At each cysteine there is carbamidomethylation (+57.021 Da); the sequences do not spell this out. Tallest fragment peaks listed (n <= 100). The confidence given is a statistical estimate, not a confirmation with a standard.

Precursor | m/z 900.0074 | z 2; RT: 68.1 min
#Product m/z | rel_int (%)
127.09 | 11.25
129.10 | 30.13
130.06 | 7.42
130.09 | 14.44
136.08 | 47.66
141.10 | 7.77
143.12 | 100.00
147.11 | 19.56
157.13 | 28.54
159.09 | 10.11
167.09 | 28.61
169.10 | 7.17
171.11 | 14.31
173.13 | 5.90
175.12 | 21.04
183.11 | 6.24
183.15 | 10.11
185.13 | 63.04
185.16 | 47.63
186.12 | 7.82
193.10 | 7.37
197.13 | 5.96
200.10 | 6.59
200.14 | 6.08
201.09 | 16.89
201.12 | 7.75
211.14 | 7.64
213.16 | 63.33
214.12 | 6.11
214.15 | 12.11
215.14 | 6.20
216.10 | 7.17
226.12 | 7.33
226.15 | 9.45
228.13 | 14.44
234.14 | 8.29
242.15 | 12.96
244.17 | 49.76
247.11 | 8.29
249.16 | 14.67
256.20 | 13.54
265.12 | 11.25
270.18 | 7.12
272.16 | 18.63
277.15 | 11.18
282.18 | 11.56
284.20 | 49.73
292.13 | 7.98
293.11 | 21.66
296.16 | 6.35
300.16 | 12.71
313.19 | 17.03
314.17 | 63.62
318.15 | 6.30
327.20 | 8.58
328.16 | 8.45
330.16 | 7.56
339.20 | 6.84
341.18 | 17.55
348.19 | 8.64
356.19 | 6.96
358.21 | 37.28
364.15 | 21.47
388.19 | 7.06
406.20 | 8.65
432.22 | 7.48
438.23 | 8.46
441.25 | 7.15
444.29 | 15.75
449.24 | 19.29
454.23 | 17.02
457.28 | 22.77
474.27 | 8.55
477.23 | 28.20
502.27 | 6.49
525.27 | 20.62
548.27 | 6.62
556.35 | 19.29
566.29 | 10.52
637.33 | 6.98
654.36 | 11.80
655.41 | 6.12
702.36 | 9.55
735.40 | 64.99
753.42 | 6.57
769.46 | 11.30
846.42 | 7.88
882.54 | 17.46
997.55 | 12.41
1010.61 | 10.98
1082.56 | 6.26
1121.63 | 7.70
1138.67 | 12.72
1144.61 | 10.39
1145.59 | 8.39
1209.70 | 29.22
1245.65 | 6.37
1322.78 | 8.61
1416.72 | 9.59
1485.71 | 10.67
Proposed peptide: LAEYIAQQLNVVVNPK
Confidence in the match: very high, 99%
Molecular formula: C82H135N21O24
Precursor error: +0.8 ppm
Explained intensity: 42%
Bonds covered: 14 of 15
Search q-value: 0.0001
Protein match: Glycogen phosphorylase (glgP, P0AC86)
Residues: 527-542
Observed mass: 1798.000 Da
Annotation: [(147.11, "y1"), (244.17, "y2"), (358.21, "y3"), (457.28, "y4"), (556.35, "y5"), (655.41, "y6"), (769.46, "y7"), (882.54, "y8"), (1010.61, "y9"), (1138.67, "y10"), (1209.70, "y11"), (1322.78, "y12"), (185.13, "b2"), (314.17, "b3"), (477.23, "b4"), (1144.61, "b10"), (129.10, "y1-H2O"), (130.09, "y1-NH3"), (226.15, "y2-H2O"), (341.18, "y3-NH3"), (1121.63, "y10-NH3"), (296.16, "b3-H2O"), (157.13, "a2"), (449.24, "a4"), (313.19, "int IAQ"), (327.20, "int LNV"), (328.16, "int AQQ"), (348.19, "int YIA"), (356.19, "int QLN"), (364.15, "int AEY"), (388.19, "int EYI-H2O"), (406.20, "int EYI"), (441.25, "int IAQQ"), (136.08, "immonium Y")]

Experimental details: Taxon: Escherichia coli. Cleavage enzyme: trypsin. Instrument: Q Exactive, HCD.